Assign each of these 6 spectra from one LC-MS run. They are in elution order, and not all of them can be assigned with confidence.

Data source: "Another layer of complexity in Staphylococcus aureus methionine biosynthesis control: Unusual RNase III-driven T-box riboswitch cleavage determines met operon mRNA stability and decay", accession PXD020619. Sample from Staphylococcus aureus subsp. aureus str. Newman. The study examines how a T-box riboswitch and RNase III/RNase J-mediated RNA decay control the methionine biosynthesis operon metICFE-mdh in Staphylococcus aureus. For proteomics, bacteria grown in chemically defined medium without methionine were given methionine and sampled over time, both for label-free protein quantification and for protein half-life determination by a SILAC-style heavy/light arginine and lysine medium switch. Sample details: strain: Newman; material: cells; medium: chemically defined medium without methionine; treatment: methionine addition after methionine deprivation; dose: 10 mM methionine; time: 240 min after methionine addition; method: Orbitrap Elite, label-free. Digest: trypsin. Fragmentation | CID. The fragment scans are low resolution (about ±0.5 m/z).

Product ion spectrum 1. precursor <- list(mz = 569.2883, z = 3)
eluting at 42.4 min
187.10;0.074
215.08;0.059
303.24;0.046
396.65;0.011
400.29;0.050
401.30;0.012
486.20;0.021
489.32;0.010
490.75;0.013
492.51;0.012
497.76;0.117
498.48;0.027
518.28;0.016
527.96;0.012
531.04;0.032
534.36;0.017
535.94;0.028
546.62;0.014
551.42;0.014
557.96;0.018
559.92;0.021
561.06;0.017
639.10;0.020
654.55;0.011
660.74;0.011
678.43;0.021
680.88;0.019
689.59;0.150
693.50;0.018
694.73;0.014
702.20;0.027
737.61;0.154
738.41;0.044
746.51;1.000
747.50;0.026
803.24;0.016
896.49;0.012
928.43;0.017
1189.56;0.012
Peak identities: y2 +RK = 303.24; y3 +P = 400.29; y5 +YD = 678.43; y11++ = 689.59; y12++ +L = 746.51; y13+++ +V = 531.04; b2 +DV = 215.08; b12++ = 702.20; y12-H2O++ = 737.61; a2 = 187.10; y3 isotope = 401.30
ID: DVLNN[Deamidated]DKEVYDPRK
Confidence in the match: 30%
Other possibilities: DVLN[Deamidated]NDKEVYDPRK (20%); DVLNNDKEVYDPRK picked at isotope +1 (5%); anything else (45%)

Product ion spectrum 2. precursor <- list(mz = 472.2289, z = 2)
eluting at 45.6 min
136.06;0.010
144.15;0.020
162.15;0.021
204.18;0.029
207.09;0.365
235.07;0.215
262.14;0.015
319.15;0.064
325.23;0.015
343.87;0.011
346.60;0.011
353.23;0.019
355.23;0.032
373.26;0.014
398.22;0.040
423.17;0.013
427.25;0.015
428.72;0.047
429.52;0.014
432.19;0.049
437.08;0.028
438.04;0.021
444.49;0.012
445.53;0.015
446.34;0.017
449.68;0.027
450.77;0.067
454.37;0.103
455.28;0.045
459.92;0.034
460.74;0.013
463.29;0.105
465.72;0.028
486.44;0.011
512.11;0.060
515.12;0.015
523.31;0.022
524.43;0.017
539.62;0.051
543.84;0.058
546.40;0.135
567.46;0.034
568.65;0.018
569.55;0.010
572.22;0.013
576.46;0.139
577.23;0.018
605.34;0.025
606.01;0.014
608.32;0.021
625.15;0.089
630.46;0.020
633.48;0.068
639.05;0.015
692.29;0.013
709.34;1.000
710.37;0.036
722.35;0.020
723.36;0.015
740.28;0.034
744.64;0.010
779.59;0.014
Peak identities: none made
ID: not identified

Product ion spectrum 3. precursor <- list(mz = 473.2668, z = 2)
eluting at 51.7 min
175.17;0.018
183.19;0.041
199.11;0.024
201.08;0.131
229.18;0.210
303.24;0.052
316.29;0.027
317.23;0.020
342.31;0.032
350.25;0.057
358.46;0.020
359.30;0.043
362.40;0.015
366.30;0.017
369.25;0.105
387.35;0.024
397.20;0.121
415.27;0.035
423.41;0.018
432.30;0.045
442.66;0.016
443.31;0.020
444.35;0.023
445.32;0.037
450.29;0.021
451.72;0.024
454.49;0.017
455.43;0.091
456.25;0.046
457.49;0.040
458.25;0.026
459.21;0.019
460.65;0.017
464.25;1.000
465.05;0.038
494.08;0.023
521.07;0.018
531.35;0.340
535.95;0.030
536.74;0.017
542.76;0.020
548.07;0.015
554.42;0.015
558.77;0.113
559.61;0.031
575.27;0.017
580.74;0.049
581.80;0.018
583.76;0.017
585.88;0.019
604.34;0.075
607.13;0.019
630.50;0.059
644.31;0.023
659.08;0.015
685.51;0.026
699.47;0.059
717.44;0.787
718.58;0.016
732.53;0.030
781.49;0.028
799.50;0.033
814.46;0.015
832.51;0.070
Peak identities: y3 +AVK = 317.23; y4 +D = 432.30; y5 +V = 531.35; y6 +V = 630.50; y7 +S = 717.44; y7++ = 359.30; y8 +N[Deamidated] = 832.51; b2 +LN[Deamidated] = 229.18; b3 +S = 316.29; b8 = 799.50; y7-H2O = 699.47; b4-H2O = 397.20; b8-H2O = 781.49; a2 = 201.08; p-H2O++ = 464.25; y7 isotope = 718.58
ID: LN[Deamidated]SVVDAVK
Confidence in the match: 99%
Other possibilities: none in contention
Bond coverage: 7 of 8

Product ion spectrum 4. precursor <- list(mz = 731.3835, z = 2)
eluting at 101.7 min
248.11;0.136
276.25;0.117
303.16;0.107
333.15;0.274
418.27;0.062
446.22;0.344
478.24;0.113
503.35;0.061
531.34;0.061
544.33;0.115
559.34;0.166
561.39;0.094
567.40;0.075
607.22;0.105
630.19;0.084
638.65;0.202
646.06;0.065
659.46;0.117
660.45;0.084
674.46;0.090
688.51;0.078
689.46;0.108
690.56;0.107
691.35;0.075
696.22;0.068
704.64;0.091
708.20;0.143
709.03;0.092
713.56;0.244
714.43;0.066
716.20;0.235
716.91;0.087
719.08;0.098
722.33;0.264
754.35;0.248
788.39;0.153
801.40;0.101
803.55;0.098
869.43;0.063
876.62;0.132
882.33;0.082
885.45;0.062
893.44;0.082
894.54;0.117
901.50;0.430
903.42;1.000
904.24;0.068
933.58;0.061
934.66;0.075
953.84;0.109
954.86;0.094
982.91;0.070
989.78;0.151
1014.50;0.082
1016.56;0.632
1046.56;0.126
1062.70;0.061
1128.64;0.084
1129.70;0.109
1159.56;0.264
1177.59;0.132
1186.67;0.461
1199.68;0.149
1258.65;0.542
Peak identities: y3 +VGK = 303.16; y5 +QI = 544.33; y6 +D = 659.46; y7 +E = 788.39; y8 +D = 903.42; y9 +I = 1016.56; y10 +L = 1129.70; y11 +G = 1186.67; b2 +[Carbamidomethyl]-AF = 276.25; b3 +G = 333.15; b4 +L = 446.22; b5 +I = 559.34; b6 +D = 674.46; b7 +E = 803.55; b9 +DQ = 1046.56; b10 +I = 1159.56; b11 +V = 1258.65; y8-H2O = 885.45; a2 = 248.11; a4 = 418.27; a5 = 531.34; p-H2O++ = 722.33; y8 isotope = 904.24
ID: [Carbamidomethyl]-AFGLIDEDQIVGK
Confidence in the match: 70%
Other possibilities: anything else (30%)

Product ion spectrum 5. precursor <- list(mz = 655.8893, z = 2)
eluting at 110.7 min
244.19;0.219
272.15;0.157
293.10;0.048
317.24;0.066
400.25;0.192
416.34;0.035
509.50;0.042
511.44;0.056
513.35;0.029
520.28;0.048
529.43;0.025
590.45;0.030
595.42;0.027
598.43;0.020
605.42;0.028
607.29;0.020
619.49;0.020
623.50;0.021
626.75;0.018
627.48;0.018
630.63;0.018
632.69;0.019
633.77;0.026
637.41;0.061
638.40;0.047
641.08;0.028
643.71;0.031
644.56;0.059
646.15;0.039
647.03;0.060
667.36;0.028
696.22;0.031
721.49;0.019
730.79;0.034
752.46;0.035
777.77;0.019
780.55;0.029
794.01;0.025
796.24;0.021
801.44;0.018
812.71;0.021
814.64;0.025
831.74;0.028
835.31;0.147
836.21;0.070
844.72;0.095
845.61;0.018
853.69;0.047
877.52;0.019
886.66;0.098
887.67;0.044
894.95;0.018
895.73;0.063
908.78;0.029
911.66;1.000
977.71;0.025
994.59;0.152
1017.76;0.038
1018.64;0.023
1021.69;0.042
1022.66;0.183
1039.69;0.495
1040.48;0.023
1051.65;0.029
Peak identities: y3 +GKI = 317.24; y4 +V = 416.34; y5 +L = 529.43; y6 +D = 644.56; y8 +GL = 814.64; y9 +P = 911.66; y10 +Q = 1039.69; b2 +[Carbamidomethyl]-TL = 272.15; b3 +Q = 400.25; b6 +PGL = 667.36; b9 +DLV = 994.59; b10 +G = 1051.65; y10-H2O = 1021.69; y10-NH3 = 1022.66; b8-H2O = 877.52; a2 = 244.19
ID: [Carbamidomethyl]-TLQPGLDLVGKI
Confidence in the match: 50%
Other possibilities: anything else (50%)

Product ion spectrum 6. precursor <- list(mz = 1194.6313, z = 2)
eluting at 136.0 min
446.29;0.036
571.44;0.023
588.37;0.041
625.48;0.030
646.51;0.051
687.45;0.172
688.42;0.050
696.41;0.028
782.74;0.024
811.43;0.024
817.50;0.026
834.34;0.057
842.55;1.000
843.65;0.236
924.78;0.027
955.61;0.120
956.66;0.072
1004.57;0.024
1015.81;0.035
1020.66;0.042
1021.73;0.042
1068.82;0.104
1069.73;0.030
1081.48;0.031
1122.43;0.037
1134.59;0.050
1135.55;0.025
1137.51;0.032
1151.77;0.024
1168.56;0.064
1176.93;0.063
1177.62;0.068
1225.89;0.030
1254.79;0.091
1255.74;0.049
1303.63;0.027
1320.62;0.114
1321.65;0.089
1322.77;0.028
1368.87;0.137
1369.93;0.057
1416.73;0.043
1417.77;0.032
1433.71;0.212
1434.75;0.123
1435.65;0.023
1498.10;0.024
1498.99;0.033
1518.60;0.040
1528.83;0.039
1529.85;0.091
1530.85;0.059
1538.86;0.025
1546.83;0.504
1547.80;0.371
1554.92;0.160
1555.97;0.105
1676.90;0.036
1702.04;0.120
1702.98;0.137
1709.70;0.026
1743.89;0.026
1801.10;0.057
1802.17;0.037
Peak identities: y4 = 446.29; y6 +TV = 646.51; y8 +PV = 842.55; y9 +I = 955.61; y10 +L = 1068.82; y12 +GE = 1254.79; y13 +N = 1368.87; y15 +GE = 1554.92; y16 +F = 1702.04; y17 +V = 1801.10; y19++ +TQ = 1015.81; b5 = 588.37; b6 +V = 687.45; b9 +FGE = 1020.66; b10 +N = 1134.59; b12 +GE = 1320.62; b13 +L = 1433.71; b14 +I = 1546.83; b5-NH3 = 571.44; b7-NH3 = 817.50; b12-NH3 = 1303.63; b13-NH3 = 1416.73; b14-H2O = 1528.83; b14-NH3 = 1529.85; b6 isotope = 688.42; y8 isotope = 843.65; y9 isotope = 956.66; y10 isotope = 1069.73; b10 isotope = 1135.55; y12 isotope = 1255.74; b12 isotope = 1321.65; y13 isotope = 1369.93; b13-NH3 isotope = 1417.77; b13 isotope = 1434.75; b14-NH3 isotope = 1530.85; b14 isotope = 1547.80; y15 isotope = 1555.97; y16 isotope = 1702.98; y17 isotope = 1802.17
ID: [Carbamidomethyl]-IGMTQVFGENGELIPVTVVEAK
Confidence in the match: 70%
Other possibilities: anything else (30%)